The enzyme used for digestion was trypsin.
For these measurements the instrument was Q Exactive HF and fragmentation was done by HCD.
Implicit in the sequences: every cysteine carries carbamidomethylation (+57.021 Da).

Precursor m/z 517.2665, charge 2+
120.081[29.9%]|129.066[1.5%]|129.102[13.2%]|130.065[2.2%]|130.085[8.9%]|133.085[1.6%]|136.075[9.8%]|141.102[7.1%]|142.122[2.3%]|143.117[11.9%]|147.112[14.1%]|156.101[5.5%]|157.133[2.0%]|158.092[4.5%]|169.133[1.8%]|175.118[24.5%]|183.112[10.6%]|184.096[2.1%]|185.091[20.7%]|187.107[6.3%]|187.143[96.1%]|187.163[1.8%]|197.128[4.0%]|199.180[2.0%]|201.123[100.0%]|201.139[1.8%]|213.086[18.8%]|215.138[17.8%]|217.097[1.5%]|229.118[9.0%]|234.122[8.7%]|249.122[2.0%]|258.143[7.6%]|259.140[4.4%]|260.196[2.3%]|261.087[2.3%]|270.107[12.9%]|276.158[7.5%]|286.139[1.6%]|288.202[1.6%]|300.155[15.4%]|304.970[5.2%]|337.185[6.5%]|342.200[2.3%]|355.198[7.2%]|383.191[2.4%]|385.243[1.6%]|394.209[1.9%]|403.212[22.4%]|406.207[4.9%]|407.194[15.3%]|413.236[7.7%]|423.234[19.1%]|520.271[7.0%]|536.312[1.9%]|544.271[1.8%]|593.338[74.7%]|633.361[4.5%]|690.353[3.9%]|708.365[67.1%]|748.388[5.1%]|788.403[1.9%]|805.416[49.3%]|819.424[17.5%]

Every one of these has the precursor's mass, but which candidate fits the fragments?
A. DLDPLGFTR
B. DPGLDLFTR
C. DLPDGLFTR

Answer C: DLPDGLFTR.

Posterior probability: 99%
Peak identities:
120.081: F immonium
158.092: y1-NH3
175.118: y1
185.091: internal PD-CO
201.123: a2
213.086: internal PD
229.118: b2
249.122: internal FT
259.140: y2-NH3
270.107: internal PDG
286.139: internal DGL
383.191: internal LPDG
394.209: y7-H2O^2+
403.212: y7^2+
406.207: y3-NH3
423.234: y3
536.312: y4
593.338: y5
690.353: y6-H2O
708.365: y6
805.416: y7
Probably mixed in: TLADIIMEK, charge 2, m/z 517.28; its peaks: y1 147.112, b2 215.138, y3 407.194, y5 633.361, y6 748.388, y7 819.424